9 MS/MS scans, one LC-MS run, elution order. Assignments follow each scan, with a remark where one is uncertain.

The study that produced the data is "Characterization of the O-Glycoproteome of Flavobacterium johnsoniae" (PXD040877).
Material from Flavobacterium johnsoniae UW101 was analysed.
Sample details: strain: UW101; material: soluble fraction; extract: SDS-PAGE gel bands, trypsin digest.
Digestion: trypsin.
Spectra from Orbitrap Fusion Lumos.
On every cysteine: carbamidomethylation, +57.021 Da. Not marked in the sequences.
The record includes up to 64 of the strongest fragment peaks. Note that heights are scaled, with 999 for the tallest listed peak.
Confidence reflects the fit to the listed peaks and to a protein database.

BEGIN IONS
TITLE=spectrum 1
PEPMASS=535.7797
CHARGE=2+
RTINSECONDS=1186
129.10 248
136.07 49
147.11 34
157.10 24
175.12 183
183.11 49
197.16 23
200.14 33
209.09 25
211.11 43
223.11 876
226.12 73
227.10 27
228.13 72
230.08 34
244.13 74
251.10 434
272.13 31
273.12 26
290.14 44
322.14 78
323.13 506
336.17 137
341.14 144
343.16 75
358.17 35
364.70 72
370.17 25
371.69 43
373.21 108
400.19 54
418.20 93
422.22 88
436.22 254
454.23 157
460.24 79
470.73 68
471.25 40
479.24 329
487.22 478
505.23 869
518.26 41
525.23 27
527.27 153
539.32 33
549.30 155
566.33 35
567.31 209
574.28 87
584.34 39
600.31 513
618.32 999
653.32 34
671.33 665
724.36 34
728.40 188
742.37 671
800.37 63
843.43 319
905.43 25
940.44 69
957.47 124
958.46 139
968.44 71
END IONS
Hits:
  INDKLS[Dehydrated]QDR (85%)
  none of these (15%)
Share of listed intensity explained: 33%
Taxon: Flavobacterium johnsoniae
Precursor neutral mass: 1069.545 Da
Fragment annotation:
175.12: y1
200.14: a2
211.11: b2-NH3
228.13: b2
272.13: y2-H2O
273.12: y2-NH3
290.14: y2
343.16: b3
358.17: internal NDK
364.70: y6^2+
400.19: y3-H2O
418.20: y3
422.22: y7^2+
454.23: b4-NH3
470.73: y8-NH3^2+
471.25: b4
479.24: y8^2+
487.22: y4
527.27: precursor-NH3^2+
566.33: b5-H2O
567.31: b5-NH3
584.34: b5
600.31: y5
728.40: y6
843.43: y7
940.44: y8-NH3
957.47: y8

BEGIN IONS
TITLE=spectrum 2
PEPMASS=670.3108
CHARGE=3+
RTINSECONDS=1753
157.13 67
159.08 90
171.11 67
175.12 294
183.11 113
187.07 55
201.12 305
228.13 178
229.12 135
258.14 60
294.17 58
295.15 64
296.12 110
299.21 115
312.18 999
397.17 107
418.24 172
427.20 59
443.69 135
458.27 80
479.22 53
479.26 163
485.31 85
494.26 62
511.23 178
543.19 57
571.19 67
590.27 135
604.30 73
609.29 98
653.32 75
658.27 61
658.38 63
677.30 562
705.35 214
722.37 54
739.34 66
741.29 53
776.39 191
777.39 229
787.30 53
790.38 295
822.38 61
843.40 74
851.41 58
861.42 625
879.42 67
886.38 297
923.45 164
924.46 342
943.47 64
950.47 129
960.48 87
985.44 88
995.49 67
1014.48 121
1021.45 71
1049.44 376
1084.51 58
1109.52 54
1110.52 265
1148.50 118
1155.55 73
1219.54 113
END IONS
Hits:
  VEIHPM[Dioxidation]M[Oxidation]YVALSYDHR (85%)
  none of these (15%)
Share of listed intensity explained: 58%
Taxon: Flavobacterium johnsoniae
Precursor neutral mass: 2007.911 Da
Fragment annotation:
171.11: internal VA
175.12: y1
201.12: a2
229.12: b2
294.17: y2-H2O
295.15: y2-NH3
312.18: y2
427.20: y3
443.69: b7^2+
479.26: b4
571.19: internal PM[Dioxidation]M[Oxidation]Y
590.27: y4
677.30: y5
739.34: b6
741.29: internal PM[Dioxidation]M[Oxidation]YVA
790.38: y6
822.38: b7-CH4SO
843.40: y7-H2O
861.42: y7
886.38: b7
960.48: y8
985.44: b8-CH4SO
1021.45: a8
1049.44: b8
1084.51: b9-CH4SO
1148.50: b9
1155.55: b10-CH4SO
1219.54: b10

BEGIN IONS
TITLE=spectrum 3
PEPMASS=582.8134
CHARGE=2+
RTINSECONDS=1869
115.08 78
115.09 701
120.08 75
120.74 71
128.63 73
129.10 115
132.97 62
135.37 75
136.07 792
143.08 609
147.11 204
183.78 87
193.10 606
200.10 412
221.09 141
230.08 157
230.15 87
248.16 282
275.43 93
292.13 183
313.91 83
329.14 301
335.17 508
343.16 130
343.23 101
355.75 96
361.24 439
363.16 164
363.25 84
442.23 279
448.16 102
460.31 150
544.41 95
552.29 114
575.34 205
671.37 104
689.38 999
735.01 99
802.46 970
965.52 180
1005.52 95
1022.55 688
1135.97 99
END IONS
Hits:
  AAGYINDVLTK (99%)
Share of listed intensity explained: 87%
Taxon: Flavobacterium johnsoniae
Precursor neutral mass: 1163.612 Da
Fragment annotation:
115.09: a2
129.10: y1-H2O
136.07: imm(Y)
143.08: b2
147.11: y1
193.10: internal GY-CO
200.10: b3
221.09: internal GY
230.08: internal ND
230.15: y2-H2O
248.16: y2
292.13: internal AGY
329.14: internal NDV
335.17: a4
343.16: internal IND
343.23: y3-H2O
361.24: y3
363.16: b4
442.23: internal INDV
460.31: y4
575.34: y5
671.37: y6-H2O
689.38: y6
802.46: y7
965.52: y8
1005.52: y9-NH3
1022.55: y9

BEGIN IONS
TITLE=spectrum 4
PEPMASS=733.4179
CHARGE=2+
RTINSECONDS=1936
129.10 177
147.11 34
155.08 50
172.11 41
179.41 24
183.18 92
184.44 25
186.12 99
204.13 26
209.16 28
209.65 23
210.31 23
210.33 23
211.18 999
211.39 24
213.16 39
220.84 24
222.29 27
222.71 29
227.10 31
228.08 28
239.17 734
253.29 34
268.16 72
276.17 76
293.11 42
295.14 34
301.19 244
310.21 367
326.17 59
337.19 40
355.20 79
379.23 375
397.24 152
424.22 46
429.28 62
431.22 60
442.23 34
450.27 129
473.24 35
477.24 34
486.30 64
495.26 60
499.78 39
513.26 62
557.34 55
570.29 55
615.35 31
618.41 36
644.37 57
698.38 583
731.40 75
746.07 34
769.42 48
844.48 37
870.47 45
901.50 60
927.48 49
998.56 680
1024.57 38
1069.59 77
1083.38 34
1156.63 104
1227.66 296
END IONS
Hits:
  [Delta:H(2)C(2)]-IVASAPGLSSAGKPGK (90%)
Share of listed intensity explained: 73%
Taxon: Flavobacterium johnsoniae
Precursor neutral mass: 1464.821 Da
Fragment annotation:
129.10: y1-H2O
147.11: y1
155.08: internal PG
186.12: y2-H2O
204.13: y2
211.18: a2
239.17: b2
268.16: internal PGL
301.19: y3
310.21: b3
355.20: internal PGLS
379.23: b4-H2O
397.24: b4
429.28: y4
442.23: internal PGLSS
450.27: b5-H2O
486.30: y5
499.78: y11^2+
513.26: internal PGLSSA
557.34: y6
644.37: y7
731.40: y8
844.48: y9
901.50: y10
998.56: y11
1069.59: y12
1156.63: y13
1227.66: y14

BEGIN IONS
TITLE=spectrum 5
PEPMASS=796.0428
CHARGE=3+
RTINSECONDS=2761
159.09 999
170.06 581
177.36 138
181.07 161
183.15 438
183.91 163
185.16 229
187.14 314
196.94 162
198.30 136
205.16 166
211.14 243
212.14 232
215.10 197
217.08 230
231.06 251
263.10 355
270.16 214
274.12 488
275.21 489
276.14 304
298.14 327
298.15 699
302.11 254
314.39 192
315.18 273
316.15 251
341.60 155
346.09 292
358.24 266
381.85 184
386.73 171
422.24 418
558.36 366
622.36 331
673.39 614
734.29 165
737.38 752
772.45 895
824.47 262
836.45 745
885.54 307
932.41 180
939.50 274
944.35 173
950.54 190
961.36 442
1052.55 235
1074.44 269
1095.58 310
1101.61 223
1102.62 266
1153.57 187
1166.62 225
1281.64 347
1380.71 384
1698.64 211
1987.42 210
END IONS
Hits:
  WKDWDN[Deamidated]DLFDTIVDSLM[Oxidation]KK (85%)
  none of these (15%)
Share of listed intensity explained: 48%
Taxon: Flavobacterium johnsoniae
Precursor neutral mass: 2385.107 Da
Fragment annotation:
159.09: imm(W)
275.21: y2
298.14: internal DSL-H2O
298.15: b2-NH3
315.18: b2
316.15: internal DSL
346.09: internal DN[Deamidated]D
358.24: y3-CH4SO
422.24: y3
558.36: y5-CH4SO
622.36: y5
673.39: y6-CH4SO
737.38: y6
772.45: y7-CH4SO
836.45: y7
885.54: y8-CH4SO
961.36: b7
1101.61: y10-CH4SO
1102.62: y10-CH4SO iso1

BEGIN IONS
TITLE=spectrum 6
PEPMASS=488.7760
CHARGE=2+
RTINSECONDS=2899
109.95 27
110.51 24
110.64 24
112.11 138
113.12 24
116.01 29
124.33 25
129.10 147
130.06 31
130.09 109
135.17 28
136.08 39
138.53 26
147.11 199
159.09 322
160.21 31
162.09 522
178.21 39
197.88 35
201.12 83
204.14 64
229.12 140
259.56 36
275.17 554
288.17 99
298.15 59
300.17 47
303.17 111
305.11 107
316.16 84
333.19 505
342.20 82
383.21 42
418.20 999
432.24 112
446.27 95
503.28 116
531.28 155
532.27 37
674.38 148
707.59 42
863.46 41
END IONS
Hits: none found
Precursor neutral mass: 975.537 Da

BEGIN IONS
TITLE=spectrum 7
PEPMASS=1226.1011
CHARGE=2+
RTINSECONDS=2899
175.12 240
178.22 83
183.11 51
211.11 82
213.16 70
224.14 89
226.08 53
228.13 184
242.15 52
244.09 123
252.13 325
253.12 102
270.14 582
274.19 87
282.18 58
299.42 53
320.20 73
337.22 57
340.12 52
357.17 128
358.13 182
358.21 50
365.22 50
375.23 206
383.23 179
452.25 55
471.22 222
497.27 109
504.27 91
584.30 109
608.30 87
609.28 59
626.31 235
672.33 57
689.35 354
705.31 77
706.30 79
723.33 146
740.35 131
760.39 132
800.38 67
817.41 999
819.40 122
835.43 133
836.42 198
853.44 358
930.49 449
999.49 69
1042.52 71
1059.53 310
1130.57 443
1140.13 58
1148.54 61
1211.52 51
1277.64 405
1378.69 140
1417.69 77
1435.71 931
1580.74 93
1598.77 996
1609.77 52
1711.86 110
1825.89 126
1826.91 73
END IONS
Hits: unknown
Precursor neutral mass: 2450.188 Da

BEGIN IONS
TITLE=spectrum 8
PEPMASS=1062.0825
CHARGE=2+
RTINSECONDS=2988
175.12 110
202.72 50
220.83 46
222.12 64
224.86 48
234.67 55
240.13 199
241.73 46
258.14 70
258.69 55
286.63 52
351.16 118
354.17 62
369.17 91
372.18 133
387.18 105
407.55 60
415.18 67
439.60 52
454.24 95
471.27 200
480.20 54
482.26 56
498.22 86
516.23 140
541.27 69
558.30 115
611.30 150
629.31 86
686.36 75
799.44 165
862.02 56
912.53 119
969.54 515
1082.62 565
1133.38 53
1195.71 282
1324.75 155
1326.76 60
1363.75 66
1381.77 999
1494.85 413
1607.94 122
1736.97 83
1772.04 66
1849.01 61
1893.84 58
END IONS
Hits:
  [Acetyl]-SKEELIGEIIGLLQSPAQR (75%)
  SK[Acetyl]EELIGEIIGLLQSPAQR (15%)
Taxon: Flavobacterium johnsoniae
Precursor neutral mass: 2122.150 Da
Fragment annotation (top candidate):
175.12: y1
240.13: b2-H2O
258.14: b2
354.17: internal EEL-H2O
369.17: b3-H2O
372.18: internal EEL
387.18: b3
454.24: y4-NH3
471.27: y4
498.22: b4-H2O
516.23: b4
541.27: y5-NH3
558.30: y5
611.30: b5-H2O
629.31: b5
686.36: y6
799.44: y7
912.53: y8
969.54: y9
1082.62: y10
1195.71: y11
1381.77: y13
1494.85: y14
1607.94: y15
1736.97: y16
1849.01: y17-NH3

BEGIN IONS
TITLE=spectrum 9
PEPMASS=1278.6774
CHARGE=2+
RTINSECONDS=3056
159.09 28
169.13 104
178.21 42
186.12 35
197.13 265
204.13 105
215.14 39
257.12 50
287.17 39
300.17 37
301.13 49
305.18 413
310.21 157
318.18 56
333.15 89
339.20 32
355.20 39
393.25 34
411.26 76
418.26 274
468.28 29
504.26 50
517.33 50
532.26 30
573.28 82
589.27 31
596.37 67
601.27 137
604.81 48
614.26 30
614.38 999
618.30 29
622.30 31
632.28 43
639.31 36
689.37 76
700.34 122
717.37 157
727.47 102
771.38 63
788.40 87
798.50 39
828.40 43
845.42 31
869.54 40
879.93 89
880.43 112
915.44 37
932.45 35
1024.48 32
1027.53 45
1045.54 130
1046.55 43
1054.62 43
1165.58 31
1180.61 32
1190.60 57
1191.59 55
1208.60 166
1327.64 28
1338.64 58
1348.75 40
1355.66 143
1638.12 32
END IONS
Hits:
  [Delta:H(2)C(2)]-KYWNVAGSLYFFGQAAIPVITGK (90%)
Share of listed intensity explained: 89%
Taxon: Flavobacterium johnsoniae
Precursor neutral mass: 2555.340 Da
Fragment annotation:
159.09: imm(W)
169.13: internal PV-CO
186.12: y2-H2O
197.13: internal PV
204.13: y2
215.14: internal IT
257.12: internal GQA
287.17: y3-H2O
300.17: b2-H2O
301.13: internal WN
305.18: y3
310.21: internal IPV
318.18: b2
333.15: internal FGQ
411.26: internal PVIT
418.26: y4
468.28: internal PVITG
504.26: b3
517.33: y5
596.37: y6-H2O
601.27: b4-NH3
614.38: y6
618.30: b4
689.37: a5
700.34: b5-NH3
717.37: b5
727.47: y7
771.38: b6-NH3
788.40: b6
798.50: y8
828.40: b7-NH3
845.42: b7
869.54: y9
879.93: b15^2+
880.43: b15^2+ iso1
915.44: b16^2+
932.45: b8
1027.53: b9-H2O
1045.54: b9
1054.62: y11
1180.61: a10
1190.60: b10-H2O
1191.59: b10-NH3
1208.60: b10
1338.64: b11-NH3
1348.75: y13
1355.66: b11